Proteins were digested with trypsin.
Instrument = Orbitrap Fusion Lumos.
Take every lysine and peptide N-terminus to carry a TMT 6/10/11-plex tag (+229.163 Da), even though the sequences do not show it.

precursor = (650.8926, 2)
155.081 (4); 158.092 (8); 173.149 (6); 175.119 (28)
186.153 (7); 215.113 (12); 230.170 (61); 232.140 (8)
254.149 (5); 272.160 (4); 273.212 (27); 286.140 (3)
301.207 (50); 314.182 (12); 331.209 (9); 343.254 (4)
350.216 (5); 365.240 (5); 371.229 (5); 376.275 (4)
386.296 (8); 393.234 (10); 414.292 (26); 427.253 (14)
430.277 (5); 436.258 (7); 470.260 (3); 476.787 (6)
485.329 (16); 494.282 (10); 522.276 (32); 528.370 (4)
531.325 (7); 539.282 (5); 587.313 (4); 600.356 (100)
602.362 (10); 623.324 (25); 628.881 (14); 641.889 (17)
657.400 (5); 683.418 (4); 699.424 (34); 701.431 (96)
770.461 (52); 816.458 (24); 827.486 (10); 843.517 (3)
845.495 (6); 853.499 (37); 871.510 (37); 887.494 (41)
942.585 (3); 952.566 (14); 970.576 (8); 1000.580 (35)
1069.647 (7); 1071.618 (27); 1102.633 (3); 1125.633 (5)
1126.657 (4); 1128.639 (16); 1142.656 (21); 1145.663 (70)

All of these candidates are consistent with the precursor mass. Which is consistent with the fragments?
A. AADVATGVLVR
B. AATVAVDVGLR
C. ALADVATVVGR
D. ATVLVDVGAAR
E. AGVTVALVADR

(C)

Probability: 0.99
Interpreted peaks:
ion	m/z
y1	175.119
y2	232.140
y3	331.209
y4	430.277
y5	531.325
y6	602.362
y7	701.431
y8	816.458
y9	887.494
y10	1000.580
b1	301.207
b2	414.292
b3	485.329
b4	600.356
b5	699.424
b6	770.461
b7	871.510
b8	970.576
b9	1069.647
b10	1126.657
y1-NH3	158.092
y2-NH3	215.113
y3-NH3	314.182
y7-H2O	683.418
b7-H2O	853.499
b8-H2O	952.566
a1	273.212
a2	386.296
a7	843.517
a8	942.585
p-H2O^2+	641.889
internal VAT-H2O	254.149
internal VAT	272.160
internal ADV	286.140
internal VATV	371.229
intact tag	230.170